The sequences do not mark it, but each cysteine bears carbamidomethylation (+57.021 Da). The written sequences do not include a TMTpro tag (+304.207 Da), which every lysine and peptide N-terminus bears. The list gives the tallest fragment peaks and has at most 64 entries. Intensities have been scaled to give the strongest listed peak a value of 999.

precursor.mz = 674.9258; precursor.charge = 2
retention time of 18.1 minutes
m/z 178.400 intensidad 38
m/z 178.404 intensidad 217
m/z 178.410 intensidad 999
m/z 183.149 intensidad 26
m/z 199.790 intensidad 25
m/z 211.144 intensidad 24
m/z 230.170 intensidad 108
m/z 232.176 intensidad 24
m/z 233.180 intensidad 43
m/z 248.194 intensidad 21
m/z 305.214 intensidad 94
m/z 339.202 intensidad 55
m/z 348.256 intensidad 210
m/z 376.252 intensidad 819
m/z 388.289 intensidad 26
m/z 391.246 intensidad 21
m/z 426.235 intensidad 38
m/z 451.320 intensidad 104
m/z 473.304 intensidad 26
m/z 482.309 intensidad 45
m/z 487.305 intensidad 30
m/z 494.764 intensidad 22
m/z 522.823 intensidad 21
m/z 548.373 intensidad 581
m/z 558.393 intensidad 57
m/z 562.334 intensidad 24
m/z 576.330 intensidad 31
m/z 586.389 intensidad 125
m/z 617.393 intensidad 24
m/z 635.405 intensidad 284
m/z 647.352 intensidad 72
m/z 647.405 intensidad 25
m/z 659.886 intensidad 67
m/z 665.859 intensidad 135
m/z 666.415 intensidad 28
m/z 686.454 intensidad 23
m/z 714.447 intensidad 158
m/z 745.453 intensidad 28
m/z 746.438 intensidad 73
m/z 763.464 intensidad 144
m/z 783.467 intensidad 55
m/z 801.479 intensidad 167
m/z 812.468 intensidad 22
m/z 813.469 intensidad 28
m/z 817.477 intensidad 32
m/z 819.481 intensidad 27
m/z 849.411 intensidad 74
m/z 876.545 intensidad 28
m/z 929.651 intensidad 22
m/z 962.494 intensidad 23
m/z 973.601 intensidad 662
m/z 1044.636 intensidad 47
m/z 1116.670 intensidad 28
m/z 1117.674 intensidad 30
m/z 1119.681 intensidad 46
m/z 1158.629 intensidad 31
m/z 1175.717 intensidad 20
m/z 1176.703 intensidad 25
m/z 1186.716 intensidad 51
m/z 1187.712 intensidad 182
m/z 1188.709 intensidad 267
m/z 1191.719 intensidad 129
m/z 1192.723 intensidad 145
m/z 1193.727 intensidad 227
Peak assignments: 451.320 is y1+ +K, 548.373 is y2+ +P, 635.405 is y3+ +S, 763.464 is y4+ +Q, 876.545 is y5+ +I, 973.601 is y6+ +P, 487.305 is y6++, 376.252 is b1+ +A, 473.304 is b2+ +P, 586.389 is b3+ +I, 714.447 is b4+ +Q, 801.479 is b5+ +S, 617.393 is y3-H2O+, 745.453 is y4-H2O+, 746.438 is y4-NH3+, 783.467 is b5-H2O+, 348.256 is a1+, 558.393 is a3+, 686.454 is a4+, 666.415 is p-NH3++, 183.149 is internal PI-CO, 211.144 is internal PI, 339.202 is internal PIQ, 426.235 is internal PIQS, 305.214 is intact tag
Candidate sequences:
1. APIQSPK (0.99)
Precursor error: -0.1 ppm | Cleavages seen: 6 of 6 | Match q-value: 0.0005 | Organism: Homo sapiens | Precursor neutral mass: 1347.837 Da | Residues the ladder does not order: none

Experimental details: Source organism: Homo sapiens. The sample: strain: HCT116; material: cell lysate; extract: soluble fraction after 48-58 °C heat gradient; multiplexed treatments: water control, O-acetyl-ADP-ribose, ADP-ribose, nicotinamide, NAD, AMP (1 mM each). Cleaved with trypsin. Fragment spectra were generated by HCD and measured on Orbitrap Fusion Lumos.